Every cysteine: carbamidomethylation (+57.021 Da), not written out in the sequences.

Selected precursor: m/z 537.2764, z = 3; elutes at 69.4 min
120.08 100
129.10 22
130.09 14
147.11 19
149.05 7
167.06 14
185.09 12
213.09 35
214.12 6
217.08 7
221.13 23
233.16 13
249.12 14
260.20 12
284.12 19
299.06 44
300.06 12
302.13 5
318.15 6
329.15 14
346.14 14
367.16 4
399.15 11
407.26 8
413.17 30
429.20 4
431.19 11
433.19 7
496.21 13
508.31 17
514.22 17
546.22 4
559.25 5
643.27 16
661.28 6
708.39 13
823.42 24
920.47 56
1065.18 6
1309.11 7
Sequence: GGVDTFLPDAETFIK (99%)
PTMs: none
Elemental formula: C74H112N16O24
Monoisotopic mass: 1608.8035 Da
Precursor error: +2.4 ppm
Backbone bonds with an ion: 9 of 14
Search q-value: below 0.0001
Stretches of unproven order: G1-V3, T5-L7, A10-E11
What each peak is: 147.11 = y1, 260.20 = y2, 407.26 = y3, 508.31 = y4, 708.39 = y6, 823.42 = y7, 920.47 = y8, 214.12 = b3, 329.15 = b4, 129.10 = y1-H2O, 130.09 = y1-NH3, 559.25 = b6-H2O, 185.09 = int PD-CO, 213.09 = int PD, 217.08 = int DT, 221.13 = int TF-CO, 249.12 = int TF, 284.12 = int PDA, 302.13 = int AET, 413.17 = int PDAE, 514.22 = int PDAET, 661.28 = int PDAETF, 120.08 = F immonium

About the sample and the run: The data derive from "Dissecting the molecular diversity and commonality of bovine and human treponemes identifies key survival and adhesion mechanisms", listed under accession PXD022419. Recorded for this sample: material: cell pellet. The enzyme used for digestion was trypsin. The data come from Q Exactive.